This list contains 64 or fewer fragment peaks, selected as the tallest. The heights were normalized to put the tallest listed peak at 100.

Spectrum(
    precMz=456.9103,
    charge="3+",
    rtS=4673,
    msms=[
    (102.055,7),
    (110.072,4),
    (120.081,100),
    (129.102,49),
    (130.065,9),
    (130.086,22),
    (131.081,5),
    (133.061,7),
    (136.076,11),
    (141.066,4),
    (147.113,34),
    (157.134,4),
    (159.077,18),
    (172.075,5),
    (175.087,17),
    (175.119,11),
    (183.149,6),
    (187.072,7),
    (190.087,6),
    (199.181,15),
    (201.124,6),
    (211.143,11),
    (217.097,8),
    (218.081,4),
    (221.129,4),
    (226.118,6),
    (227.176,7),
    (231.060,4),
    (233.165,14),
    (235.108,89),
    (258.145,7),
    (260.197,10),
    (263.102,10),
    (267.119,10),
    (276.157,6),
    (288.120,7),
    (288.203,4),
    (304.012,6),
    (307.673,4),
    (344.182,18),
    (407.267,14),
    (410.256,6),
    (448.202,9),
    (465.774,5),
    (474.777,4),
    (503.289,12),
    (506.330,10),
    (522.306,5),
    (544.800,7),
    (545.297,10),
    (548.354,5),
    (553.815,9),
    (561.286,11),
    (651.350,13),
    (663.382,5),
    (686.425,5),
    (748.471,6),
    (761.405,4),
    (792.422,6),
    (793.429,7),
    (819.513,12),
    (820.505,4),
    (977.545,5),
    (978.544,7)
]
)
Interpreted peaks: 147.113 y1 +K | 260.197 y2 +L | 407.267 y3 +F | 506.330 y4 +V | 748.471 y6 +NK | 819.513 y7 +A | 410.256 y7^2+ | 474.777 y8^2+ +E | 503.289 y9^2+ +G | 553.815 y10^2+ +T | 263.102 b2 +DF | 129.102 y1-H2O | 130.086 y1-NH3 | 465.774 y8-H2O^2+ | 544.800 y10-H2O^2+ | 545.297 y10-NH3^2+ | 235.108 a2 | 131.081 internal-TG-CO | 141.066 internal-TG-H2O | 159.077 internal-TG | 187.072 internal-GE | 288.120 internal-TGE | 102.055 Imm-E | 120.081 Imm-F
Interpretation: DFTGEANKVFLK
ID confidence: firm
Next best: none found
Elemental formula: C63H97N15O19 | Monoisotopic mass: 1367.7085 Da | Precursor error: +0.4 ppm | Explained intensity: 60% | Cleavages seen: 9 of 11 | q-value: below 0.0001 | Measured neutral mass: 1367.709 Da

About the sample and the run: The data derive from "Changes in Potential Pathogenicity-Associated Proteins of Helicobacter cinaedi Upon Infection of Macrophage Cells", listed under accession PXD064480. Origin (species): Helicobacter cinaedi CCUG 18818 = ATCC BAA-847. Recorded for this sample: strain: ATCC BAA-847. For digestion, trypsin was used. These spectra were measured on Q Exactive HF.